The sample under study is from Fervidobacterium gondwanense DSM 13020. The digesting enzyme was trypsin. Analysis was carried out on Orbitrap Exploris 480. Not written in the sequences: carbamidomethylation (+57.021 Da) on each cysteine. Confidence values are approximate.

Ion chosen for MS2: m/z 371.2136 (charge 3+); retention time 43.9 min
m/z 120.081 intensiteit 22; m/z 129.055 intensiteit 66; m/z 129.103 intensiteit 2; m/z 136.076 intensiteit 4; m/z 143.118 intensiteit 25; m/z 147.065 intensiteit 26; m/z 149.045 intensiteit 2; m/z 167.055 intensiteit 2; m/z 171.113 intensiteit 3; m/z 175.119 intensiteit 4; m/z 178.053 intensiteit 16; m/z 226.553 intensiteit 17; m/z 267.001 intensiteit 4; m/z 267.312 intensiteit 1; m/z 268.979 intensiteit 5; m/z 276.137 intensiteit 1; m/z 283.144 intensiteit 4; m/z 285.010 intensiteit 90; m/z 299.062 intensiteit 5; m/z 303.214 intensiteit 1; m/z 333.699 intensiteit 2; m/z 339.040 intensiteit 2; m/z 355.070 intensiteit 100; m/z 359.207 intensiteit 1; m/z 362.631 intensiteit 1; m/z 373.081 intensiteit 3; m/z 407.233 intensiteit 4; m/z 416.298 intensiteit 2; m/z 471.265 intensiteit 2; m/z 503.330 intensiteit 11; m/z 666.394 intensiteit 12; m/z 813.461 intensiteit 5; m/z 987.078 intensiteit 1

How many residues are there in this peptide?
It has 10 residues.

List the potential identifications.
GLGAFYSIKR
Chance of being right: 99%

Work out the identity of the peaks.
mz,ion
175.12,y1
303.21,y2
416.30,y3
503.33,y4
666.39,y5
333.70,y5++
813.46,y6
407.23,y6++
471.27,y8++
171.11,b2
143.12,a2
120.08,imm. F
136.08,imm. Y

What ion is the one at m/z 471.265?
At m/z 471.265: y8++, corresponding to the last 8 residues (GAFYSIKR), charge 2+.

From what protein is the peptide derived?
Enolase (eno, A0A1M7RZQ5), residues 422 to 431.

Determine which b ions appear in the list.
b2.

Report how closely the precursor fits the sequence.
Computed m/z 371.2135, giving +0.4 ppm error.